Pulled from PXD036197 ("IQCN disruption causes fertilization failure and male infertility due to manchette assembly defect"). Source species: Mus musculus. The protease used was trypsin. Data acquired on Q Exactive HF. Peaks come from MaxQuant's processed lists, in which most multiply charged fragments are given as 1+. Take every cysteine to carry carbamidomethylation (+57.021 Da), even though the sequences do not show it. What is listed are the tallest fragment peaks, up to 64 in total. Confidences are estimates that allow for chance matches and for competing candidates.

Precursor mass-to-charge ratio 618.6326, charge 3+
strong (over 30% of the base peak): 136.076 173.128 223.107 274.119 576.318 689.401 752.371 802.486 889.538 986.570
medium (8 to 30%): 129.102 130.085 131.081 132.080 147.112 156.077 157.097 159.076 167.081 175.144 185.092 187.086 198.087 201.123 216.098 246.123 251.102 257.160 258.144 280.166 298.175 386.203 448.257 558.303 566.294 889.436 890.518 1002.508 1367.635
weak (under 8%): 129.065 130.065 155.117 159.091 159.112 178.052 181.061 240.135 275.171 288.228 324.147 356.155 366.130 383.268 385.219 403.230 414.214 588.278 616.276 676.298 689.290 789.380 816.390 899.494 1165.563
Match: ASQSISDYLHWYQQK, probability 99%
Chemical formula: C84H120N22O26
Share of listed intensity explained: 28%
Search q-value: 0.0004
Order taken from the database: A1-S2, Q3-I5, S6-D7
Annotated peaks: 147.112 -> y1; 275.171 -> y2; 403.230 -> y3; 566.294 -> y4; 752.371 -> y5; 889.436 -> y6; 1002.508 -> y7; 1165.563 -> y8; 1367.635 -> y10; 159.076 -> b2; 129.102 -> y1-H2O; 130.085 -> y1-NH3; 257.160 -> y2-H2O; 258.144 -> y2-NH3; 385.219 -> y3-H2O; 386.203 -> y3-NH3; 356.155 -> b4-H2O; 131.081 -> a2; 366.130 -> internal-SDY; 414.214 -> internal-YLH; 136.076 -> imm Y; 159.091 -> imm W